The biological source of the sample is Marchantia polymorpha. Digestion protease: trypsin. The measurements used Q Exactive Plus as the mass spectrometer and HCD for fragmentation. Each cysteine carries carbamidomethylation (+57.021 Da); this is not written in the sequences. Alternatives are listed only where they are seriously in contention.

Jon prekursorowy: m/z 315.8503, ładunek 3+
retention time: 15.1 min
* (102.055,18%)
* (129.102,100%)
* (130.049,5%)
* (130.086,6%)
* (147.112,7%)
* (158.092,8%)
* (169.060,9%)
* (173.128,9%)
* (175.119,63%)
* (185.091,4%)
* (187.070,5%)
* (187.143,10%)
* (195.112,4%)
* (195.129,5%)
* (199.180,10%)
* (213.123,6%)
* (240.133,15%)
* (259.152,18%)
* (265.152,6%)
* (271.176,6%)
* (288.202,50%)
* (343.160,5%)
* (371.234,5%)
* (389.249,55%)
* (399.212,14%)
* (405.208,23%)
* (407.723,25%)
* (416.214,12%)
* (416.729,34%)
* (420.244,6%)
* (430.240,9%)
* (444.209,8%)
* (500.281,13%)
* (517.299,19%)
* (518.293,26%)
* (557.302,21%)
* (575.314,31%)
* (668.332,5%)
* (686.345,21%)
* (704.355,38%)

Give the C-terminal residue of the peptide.
That is arginine (R).

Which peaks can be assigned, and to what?
175.12 is y(1), 288.20 is y(2), 389.25 is y(3), 195.13 is y(3)^2, 518.29 is y(4), 575.31 is y(5), 704.36 is y(6), 416.73 is y(7)^2, 158.09 is y(1)-NH3, 271.18 is y(2)-NH3, 500.28 is y(4)-H2O, 686.35 is y(6)-H2O, 407.72 is y(7)-H2O^2, 169.06 is int(EG-H2O), 187.07 is int(EG), 444.21 is int(KEGE), 102.06 is imm(E)

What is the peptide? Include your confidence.
LKEGETIR
Confidence: highly likely, 95%

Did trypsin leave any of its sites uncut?
1 missed: after K2.